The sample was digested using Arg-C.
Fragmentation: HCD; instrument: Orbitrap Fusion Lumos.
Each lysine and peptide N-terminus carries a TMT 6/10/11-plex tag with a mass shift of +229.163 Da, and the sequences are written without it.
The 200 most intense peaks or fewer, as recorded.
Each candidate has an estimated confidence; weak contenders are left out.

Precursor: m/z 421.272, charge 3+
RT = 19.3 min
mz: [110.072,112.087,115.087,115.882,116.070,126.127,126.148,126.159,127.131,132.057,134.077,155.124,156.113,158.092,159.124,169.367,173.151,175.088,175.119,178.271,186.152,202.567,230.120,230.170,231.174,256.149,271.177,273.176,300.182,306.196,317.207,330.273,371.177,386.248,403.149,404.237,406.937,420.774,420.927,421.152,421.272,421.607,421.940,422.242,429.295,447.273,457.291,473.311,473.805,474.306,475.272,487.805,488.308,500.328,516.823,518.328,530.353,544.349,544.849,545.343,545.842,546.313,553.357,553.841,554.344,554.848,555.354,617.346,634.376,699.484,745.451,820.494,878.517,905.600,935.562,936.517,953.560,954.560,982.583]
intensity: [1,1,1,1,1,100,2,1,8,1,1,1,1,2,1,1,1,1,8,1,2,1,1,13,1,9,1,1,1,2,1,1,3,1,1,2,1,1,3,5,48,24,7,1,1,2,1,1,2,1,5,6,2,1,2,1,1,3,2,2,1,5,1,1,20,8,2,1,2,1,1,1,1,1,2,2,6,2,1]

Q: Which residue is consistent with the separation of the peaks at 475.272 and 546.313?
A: The step is 71.041; alanine (A) has residue mass 71.037 and matches it.

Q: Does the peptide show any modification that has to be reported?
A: The answer is no.

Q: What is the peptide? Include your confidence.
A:
- SSAAAKLR [very strong]

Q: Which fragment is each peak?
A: 112.087 = immonium R-NH3; 126.127 = tag reporter; 127.131 = tag reporter; 158.092 = y1-NH3; 175.119 = y1; 230.170 = cleaved tag; 231.174 = cleaved tag iso1; 271.177 = y2-NH3; 317.207 = b1; 404.237 = b2; 421.272 = prec+++; 421.607 = prec+++ iso1; 421.940 = prec+++ iso2; 447.273 = a3; 473.311 = y7++; 475.272 = b3; 487.805 = b6++; 488.308 = b6++ iso1; 544.349 = b7++; 544.849 = b7++ iso1; 546.313 = b4; 617.346 = b5; 699.484 = y4-NH3

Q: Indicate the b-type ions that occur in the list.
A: b1, b2, b3, b4, b5, b6 and b7.

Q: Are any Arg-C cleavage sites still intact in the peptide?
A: No missed sites.